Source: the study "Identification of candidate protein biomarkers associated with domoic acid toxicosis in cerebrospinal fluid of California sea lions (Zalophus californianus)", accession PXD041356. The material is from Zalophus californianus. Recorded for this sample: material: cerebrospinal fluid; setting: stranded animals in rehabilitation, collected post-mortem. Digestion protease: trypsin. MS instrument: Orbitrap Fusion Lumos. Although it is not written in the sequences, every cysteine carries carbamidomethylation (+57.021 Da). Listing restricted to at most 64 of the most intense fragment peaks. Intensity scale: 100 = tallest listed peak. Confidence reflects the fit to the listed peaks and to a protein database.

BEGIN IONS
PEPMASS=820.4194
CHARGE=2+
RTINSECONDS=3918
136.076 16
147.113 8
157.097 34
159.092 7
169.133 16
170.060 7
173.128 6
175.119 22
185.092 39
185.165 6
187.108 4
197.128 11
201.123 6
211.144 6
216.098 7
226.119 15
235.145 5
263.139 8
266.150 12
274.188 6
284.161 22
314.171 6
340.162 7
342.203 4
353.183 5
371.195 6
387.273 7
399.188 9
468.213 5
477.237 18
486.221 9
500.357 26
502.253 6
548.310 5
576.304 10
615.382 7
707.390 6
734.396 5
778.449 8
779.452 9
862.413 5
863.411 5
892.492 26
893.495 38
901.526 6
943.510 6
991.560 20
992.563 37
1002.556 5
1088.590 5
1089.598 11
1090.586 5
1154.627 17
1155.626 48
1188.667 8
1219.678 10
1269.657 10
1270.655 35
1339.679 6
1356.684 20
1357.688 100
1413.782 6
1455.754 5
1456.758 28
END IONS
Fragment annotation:
y1 +R: 175.12
y2 +V: 274.19
y3 +I: 387.27
y4 +I: 500.36
y5 +D: 615.38
y6 +Y: 778.45
y7 +N: 892.49
y8 +V: 991.56
y9 +Y: 1154.63
y10 +D: 1269.66
y11 +S: 1356.68
y12 +V: 1455.75
b2 +SP: 185.09
b3 +V: 284.16
b4 +S: 371.20
b5 +D: 486.22
b3-H2O: 266.15
b4-H2O: 353.18
b5-H2O: 468.21
a2: 157.10
internal-DII: 342.20
internal-PVSD: 399.19
imm. Y: 136.08
Plausible peptides:
1. SPVSDYVNYDIIVR, probability 0.99
Modifications: none
Formula: C74H114N18O24
Explained intensity: 38%
Bonds covered: 12 of 13
Species: Zalophus californianus